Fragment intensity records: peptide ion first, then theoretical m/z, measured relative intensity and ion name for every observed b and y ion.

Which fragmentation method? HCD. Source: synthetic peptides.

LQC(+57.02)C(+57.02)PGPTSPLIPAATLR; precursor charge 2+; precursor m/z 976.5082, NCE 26
175.119	3	y1
242.150	9	b2
288.203	2	y2
389.251	4	y3
402.181	12	b3
460.288	2	y4
531.325	2	y5
562.211	23	b4
618.869	2	y12++
628.378	100	y6
647.380	2	y13++
659.264	2	b5
695.906	45	y14++
716.285	7	b6
741.462	7	y7
775.922	20	y15++
855.937	23	y16++
914.386	5	b8
919.966	3	y17++
951.599	28	y9
1001.418	10	b9
1038.631	11	y10
1211.555	5	b11
1236.731	14	y12
1293.753	6	y13
1324.639	31	b12
1390.805	60	y14
1550.836	4	y15
1710.867	2	y16

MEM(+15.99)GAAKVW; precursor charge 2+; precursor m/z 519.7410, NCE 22
205.097	88	y1
261.090	79	b2
304.166	27	y2
368.162	4	b7++
389.699	88	y7++
408.126	37	b3
417.696	18	b8++
432.261	17	y3
454.221	42	y8++
465.147	5	b4
503.298	30	y4
536.184	16	b5
607.221	19	b6
631.356	77	y6
735.316	21	b7
778.392	100	y7
834.385	99	b8
907.434	19	y8

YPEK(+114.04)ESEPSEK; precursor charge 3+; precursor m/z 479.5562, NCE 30
147.113	9	y1
230.624	26	y4++
261.123	7	b2
276.155	7	y2
316.656	2	b4++
338.661	3	y6++
363.187	15	y3
381.177	3	b5++
390.166	5	b3
424.693	2	b6++
460.240	100	y4
489.214	2	b7++
524.251	3	y8++
588.773	2	y9++
589.283	8	y5
632.304	2	b4
637.299	40	y10++
676.315	20	y6
761.346	5	b5
805.357	11	y7
848.378	3	b6
977.421	5	b7
1047.495	3	y8
1176.538	2	y9

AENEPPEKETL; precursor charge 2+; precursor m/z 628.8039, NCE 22
132.102	5	y1
201.087	7	b2
233.150	11	y2
315.130	10	b3
362.192	2	y3
407.221	8	y7++
444.173	41	b4
490.287	5	y4
512.733	8	b9++
528.764	10	y9++
541.225	5	b5
563.257	34	b10++
593.285	1	y10++
716.383	9	y6
767.321	5	b7
813.435	100	y7
895.416	2	b8
942.478	5	y8
1024.458	13	b9
1056.521	6	y9
1125.506	7	b10

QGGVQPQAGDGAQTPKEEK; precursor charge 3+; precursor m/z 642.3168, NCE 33
147.113	7	y1
186.087	8	b2
243.109	10	b3
276.155	12	y2
315.676	2	y5++
342.177	22	b4
366.200	2	y6++
405.198	5	y3
430.230	2	y7++
465.748	2	y8++
470.236	14	b5
494.259	8	y9++
533.293	3	y4
551.772	5	y10++
567.289	3	b6
580.283	9	y11++
615.802	12	y12++
630.346	45	y5
679.831	5	y13++
695.347	4	b7
728.357	100	y14++
731.393	19	y6
792.387	2	y15++
859.452	9	y7
898.942	3	y18++
930.489	4	y8
938.433	2	b10
987.511	18	y9
995.454	2	b11
1066.491	2	b12
1102.537	7	y10
1159.559	18	y11
1230.596	23	y12
1358.655	2	y13
1455.707	3	y14

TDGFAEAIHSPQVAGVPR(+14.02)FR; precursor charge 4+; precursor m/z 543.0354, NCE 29
217.082	38	b2
274.103	16	b3
380.893	2	y10+++
408.746	2	y7++
455.590	18	y12+++
493.284	8	y13+++
516.963	17	y14+++
559.978	19	y15+++
570.835	37	y10++
583.657	74	y16+++
614.352	58	y11++
632.680	18	y17+++
651.687	100	y18+++
682.881	72	y12++
690.029	23	y19+++
739.423	22	y13++
774.942	26	y14++
839.463	11	y15++
874.981	9	y16++

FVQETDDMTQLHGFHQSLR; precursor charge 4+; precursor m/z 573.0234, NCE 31
175.119	22	y1
247.144	45	b2
288.203	5	y2
320.680	10	y5++
327.839	1	y8+++
365.533	1	y9+++
375.203	8	b3
375.235	15	y3
394.214	1	y6++
422.725	20	y7++
441.902	10	y11+++
485.582	12	y12+++
491.254	79	y8++
503.294	24	y4
504.245	2	b4
523.925	11	y13+++
547.796	41	y9++
562.267	14	y14+++
595.949	18	y15+++
611.826	25	y10++
638.964	2	y16+++
640.353	22	y5
662.349	100	y11++
681.650	1	y17+++
727.870	46	y12++
785.383	54	y13++
787.421	10	y6
825.367	4	b14++
835.347	6	b7
842.897	45	y14++
844.442	58	y7
893.420	36	y15++
957.942	11	y16++
981.501	29	y8
1094.585	8	y9
1222.644	2	y10

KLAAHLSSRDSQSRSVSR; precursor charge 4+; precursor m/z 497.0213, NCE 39
175.119	19	y1
212.139	1	b6+++
242.186	2	b2
322.194	2	b9+++
346.196	2	y6++
361.219	1	y3
410.225	1	y7++
448.251	4	y4
451.227	3	y12+++
453.741	38	y8++
488.922	6	y13+++
511.255	3	y9++
534.608	18	y14+++
558.287	24	y15+++
581.966	100	y16+++
604.322	1	b17+++
619.661	77	y17+++
676.337	3	y12++
732.879	2	y13++

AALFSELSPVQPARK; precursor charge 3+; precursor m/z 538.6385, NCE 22
143.081	13	b2
256.166	25	b3
398.245	6	y7++
403.234	5	b4
441.761	9	y8++
471.304	6	y4
490.266	1	b5
498.303	11	y9++
562.825	13	y10++
599.362	3	y5
606.341	97	y11++
619.309	1	b6
679.875	100	y12++
736.417	39	y13++
771.936	4	y14++
795.484	4	y7
882.516	2	y8

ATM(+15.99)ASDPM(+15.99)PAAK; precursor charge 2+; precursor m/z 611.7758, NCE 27
147.113	9	y1
173.092	9	b2
218.150	8	y2
315.668	2	y6++
320.127	28	b3
386.240	31	y4
391.165	21	b4
478.197	7	b5
525.733	70	y10++
533.275	3	y5
576.257	23	y11++
593.224	15	b6
630.328	100	y6
745.355	29	y7
832.387	68	y8
837.312	7	b8
903.424	70	y9
1005.402	3	b10
1050.459	15	y10
1076.439	4	b11

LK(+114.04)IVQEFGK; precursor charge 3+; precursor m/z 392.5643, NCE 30
147.113	100	y1
204.134	80	y2
351.203	83	y3
356.229	73	b2
469.313	73	b3
480.245	48	y4
568.382	32	b4
608.304	54	y5
707.372	25	y6
820.456	20	y7